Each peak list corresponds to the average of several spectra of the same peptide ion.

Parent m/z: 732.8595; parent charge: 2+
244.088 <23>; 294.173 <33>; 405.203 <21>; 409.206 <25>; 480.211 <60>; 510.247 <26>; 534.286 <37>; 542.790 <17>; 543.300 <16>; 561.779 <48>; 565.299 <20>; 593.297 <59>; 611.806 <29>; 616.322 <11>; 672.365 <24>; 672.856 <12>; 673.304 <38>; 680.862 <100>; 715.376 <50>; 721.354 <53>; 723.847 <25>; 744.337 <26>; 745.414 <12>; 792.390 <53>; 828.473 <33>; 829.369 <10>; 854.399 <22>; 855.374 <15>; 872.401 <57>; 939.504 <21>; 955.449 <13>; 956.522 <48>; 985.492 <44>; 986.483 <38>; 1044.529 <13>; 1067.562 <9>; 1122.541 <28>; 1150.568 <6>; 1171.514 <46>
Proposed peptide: DQVHLQAYTDFK
Match confidence: very strong, 99%
Calculated mass: 1463.7045 Da
Matched intensity: 62%
Bond coverage: 9 of 11
Interpreted peaks: 480.211 = b4+; 593.297 = b5+; 872.401 = y7+; 721.354 = b6+; 792.390 = b7+; 561.779 = y9++; 1171.514 = b10+; 985.492 = y8+; 986.483 = y8+ 13C; 673.304 = y5+; 294.173 = y2+; 1122.541 = y9+; 744.337 = y6+; 510.247 = y4+; 409.206 = y3+; 723.847 = parent-H2O++; 244.088 = b2+; 854.399 = y7-H2O+; 565.299 = a5+; 855.374 = y7-NH3+; 955.449 = b8+

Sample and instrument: The sample under study is from Zea mays. Peptide fragmentation: CID.